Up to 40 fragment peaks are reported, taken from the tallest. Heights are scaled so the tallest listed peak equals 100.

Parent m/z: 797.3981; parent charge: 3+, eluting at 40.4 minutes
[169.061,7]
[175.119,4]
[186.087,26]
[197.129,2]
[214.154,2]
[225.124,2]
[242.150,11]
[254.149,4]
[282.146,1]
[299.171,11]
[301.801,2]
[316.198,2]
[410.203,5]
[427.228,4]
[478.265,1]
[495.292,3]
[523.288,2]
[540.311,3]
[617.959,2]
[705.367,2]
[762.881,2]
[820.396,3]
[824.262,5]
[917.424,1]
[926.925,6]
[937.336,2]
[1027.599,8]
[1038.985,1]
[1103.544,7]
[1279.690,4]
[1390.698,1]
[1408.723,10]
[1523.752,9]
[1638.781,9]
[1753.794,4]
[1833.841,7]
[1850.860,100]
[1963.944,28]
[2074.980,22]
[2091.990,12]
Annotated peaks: y1 +R 175.119, y9 1027.599, y11 +HD 1279.690, y12 +E 1408.723, y13 +D 1523.752, y14 +D 1638.781, y15 +D 1753.794, y16 +P 1850.860, y17 +L 1963.944, y18 +Q 2091.990, b2 +GQ 186.087, b3 +I 299.171, b4 +Q 427.228, b5 +L 540.311, y16-NH3 1833.841, y16-NH3^2 917.424, y18-NH3 2074.980, b2-NH3 169.061, b3-NH3 282.146, b4-NH3 410.203, b5-NH3 523.288, internal QI-CO 214.154, internal QI 242.150
Rank 1: GQIQLPDDDEHDLVTTQPGRR
Confidence: high
PTMs: none
Chemical formula: C99H160N32O37
Precursor error: +4.3 ppm
Explained intensity: 86%
Cleavages seen: 11 of 20
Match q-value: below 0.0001
Organism: Sordaria macrospora
Observed mass: 2389.172 Da

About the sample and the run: The sample originates from Sordaria macrospora. The sample: strain: R19027 (wild type); genotype: wild type; genome: PRJNA391581; material: mycelium; time: 7 days; medium: BMM liquid medium; method: trypsin digestion, pH 8. Protease: trypsin.